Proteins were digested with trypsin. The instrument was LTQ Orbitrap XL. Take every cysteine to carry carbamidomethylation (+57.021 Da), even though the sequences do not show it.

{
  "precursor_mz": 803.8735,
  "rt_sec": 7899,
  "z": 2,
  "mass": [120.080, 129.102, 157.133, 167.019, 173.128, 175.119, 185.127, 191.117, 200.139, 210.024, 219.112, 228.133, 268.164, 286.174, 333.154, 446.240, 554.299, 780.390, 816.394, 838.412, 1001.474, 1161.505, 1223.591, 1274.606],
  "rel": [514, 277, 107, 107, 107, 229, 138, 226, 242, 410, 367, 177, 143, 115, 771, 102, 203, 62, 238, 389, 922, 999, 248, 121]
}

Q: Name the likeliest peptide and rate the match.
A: FANLCGQFDEHLR
Estimated confidence: 99%

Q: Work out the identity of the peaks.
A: 120.080 imm. F | 175.119 y_1 | 191.117 a_2 | 200.139 internal-NL-CO | 219.112 b_2 | 228.133 internal-NL | 333.154 b_3 | 446.240 b_4 | 554.299 y_4 | 816.394 y_6 | 1001.474 y_8 | 1161.505 y_9 | 1274.606 y_10

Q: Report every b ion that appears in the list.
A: b2, b3 and b4.

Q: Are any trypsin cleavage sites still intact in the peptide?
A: The peptide contains none.